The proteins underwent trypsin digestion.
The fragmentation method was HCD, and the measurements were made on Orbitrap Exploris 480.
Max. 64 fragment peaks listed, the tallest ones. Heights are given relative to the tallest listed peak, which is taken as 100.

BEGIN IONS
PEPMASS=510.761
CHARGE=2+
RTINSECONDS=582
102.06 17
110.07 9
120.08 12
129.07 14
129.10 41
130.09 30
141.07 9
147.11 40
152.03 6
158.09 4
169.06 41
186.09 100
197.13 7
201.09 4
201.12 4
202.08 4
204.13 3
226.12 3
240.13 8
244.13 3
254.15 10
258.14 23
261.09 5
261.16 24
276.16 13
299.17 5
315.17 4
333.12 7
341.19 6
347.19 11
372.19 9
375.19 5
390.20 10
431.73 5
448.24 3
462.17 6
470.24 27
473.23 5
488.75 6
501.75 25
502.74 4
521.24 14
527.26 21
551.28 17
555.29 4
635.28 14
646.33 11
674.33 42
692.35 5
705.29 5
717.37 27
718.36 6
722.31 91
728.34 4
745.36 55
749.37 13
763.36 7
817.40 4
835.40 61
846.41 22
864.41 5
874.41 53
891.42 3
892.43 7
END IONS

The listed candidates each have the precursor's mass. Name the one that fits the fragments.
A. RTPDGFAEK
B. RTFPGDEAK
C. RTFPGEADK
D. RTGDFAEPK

Best fit: A
The matched b and y ions number 11 for A, 6 for B, 4 for C and 4 for D.

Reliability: almost certain
Peak labels: [(102.06, "imm E"), (120.08, "imm F"), (129.10, "y(1)-H2O"), (130.09, "y(1)-NH3"), (147.11, "y(1)"), (258.14, "y(2)-H2O"), (276.16, "y(2)"), (347.19, "y(3)"), (470.24, "b(4)"), (501.75, "prec-H2O^2"), (527.26, "b(5)"), (551.28, "y(5)"), (646.33, "a(6)"), (674.33, "b(6)"), (717.37, "a(7)"), (728.34, "b(7)-NH3"), (745.36, "b(7)"), (763.36, "y(7)"), (846.41, "a(8)"), (864.41, "y(8)"), (874.41, "b(8)")]
Likely also present: GQISNMENK [z=2] - b(2) 186.09, y(2) 261.16, b(3) 299.17, y(3) 390.20, y(4) 521.24, y(5) 635.28, y(6) 722.31, y(7) 835.40